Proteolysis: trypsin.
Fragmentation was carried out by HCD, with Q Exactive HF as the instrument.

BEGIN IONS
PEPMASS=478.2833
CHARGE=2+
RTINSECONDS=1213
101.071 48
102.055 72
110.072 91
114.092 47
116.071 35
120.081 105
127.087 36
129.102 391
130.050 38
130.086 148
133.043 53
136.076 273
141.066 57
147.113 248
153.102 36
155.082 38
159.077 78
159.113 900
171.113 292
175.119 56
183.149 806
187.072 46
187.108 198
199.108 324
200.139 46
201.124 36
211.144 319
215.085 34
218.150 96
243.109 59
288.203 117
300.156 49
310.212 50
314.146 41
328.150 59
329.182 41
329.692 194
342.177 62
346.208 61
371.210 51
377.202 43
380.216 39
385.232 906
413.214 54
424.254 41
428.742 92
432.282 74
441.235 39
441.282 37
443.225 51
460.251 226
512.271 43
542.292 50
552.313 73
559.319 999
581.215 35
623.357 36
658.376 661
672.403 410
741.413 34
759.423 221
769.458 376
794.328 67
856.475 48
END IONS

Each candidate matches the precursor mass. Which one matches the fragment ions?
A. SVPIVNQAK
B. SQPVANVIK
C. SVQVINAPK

The answer is A, SVPIVNQAK. Ion matches (b and y): 9 for A, 1 for B and 4 for C.

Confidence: 99%
Fragment ions:
ion	m/z
y1+	147.11
y2+	218.15
y3+	346.21
y4+	460.25
y5+	559.32
y6+	672.40
y7+	769.46
y7++	385.23
b2+	187.11
y1-H2O+	129.10
y1-NH3+	130.09
y2-H2O+	200.14
y2-NH3+	201.12
y3-NH3+	329.18
y4-NH3+	443.23
y5-NH3+	542.29
a2+	159.11
PI-CO internal	183.15
PI internal	211.14
NQ internal	243.11
VPI internal	310.21
NQA internal	314.15
VNQ internal	342.18
VNQA internal	413.21
PIVN internal	424.25
PIVNQ internal	552.31
imm Q	101.07